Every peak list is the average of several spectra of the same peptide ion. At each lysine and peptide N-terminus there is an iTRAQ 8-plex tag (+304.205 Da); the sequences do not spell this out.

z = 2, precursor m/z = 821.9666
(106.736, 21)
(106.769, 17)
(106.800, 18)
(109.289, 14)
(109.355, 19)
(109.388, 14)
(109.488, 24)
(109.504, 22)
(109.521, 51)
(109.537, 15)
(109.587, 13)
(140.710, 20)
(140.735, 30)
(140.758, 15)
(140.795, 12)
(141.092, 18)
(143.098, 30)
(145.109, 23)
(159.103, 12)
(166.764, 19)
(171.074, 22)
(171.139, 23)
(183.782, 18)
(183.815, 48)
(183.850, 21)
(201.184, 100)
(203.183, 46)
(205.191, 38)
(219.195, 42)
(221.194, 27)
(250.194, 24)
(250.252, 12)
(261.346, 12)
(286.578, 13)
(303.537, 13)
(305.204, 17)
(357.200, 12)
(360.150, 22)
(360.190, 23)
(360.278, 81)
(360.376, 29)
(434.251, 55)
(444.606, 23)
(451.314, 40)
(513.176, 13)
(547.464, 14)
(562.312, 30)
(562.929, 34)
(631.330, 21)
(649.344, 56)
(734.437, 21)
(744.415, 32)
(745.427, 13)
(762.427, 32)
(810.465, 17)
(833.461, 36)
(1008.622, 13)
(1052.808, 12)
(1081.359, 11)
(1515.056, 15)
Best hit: EQSLAPFDK (99%)
Mods: only the fixed ones | Molecular formula: C60[13C]14H119N17[15N]2O22 | Bonds covered: 6 of 8 | Protein's organism: Arabidopsis thaliana
Explained peaks: 360.150 -> internal PFD, 434.251 -> b1, 451.314 -> y1, 562.312 -> b2, 631.330 -> b3-H2O, 649.344 -> b3, 734.437 -> a4, 744.415 -> b4-H2O, 745.427 -> b4-H2O 13C, 762.427 -> b4, 810.465 -> y4, 833.461 -> b5

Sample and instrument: Species: Arabidopsis thaliana. MS2 fragmentation method: HCD.